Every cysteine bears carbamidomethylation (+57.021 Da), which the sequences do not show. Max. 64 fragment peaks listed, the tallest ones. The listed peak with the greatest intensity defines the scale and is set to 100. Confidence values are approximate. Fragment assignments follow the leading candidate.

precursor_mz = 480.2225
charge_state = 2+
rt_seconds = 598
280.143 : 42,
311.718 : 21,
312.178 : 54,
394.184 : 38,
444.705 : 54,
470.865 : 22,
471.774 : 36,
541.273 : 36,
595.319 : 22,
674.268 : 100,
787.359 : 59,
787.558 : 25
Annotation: {"y2 +HR": 312.178, "y5 +SCD": 674.268, "y6 +L": 787.359, "y6++": 394.184, "y7++ +T": 444.705}
Possible sequences:
1. ATLSCDHR, 99%
Mods: only the fixed ones
Error: +1.4 ppm
Intensity explained: 60%
Cleavages seen: 4 of 7
Protein: Acetyltransferase component of pyruvate dehydrogenase complex (pdhC, Q1D8Y6)
Neutral mass: 958.430 Da
Specificity: one end was not made by the enzyme

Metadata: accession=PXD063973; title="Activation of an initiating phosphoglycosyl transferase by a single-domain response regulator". Source organism: Myxococcus xanthus DK 1622. Experimental condition: strain: DK1622 background; material: cells. Proteins were digested with trypsin. Note that the data were acquired on Orbitrap Exploris 480 with HCD fragmentation.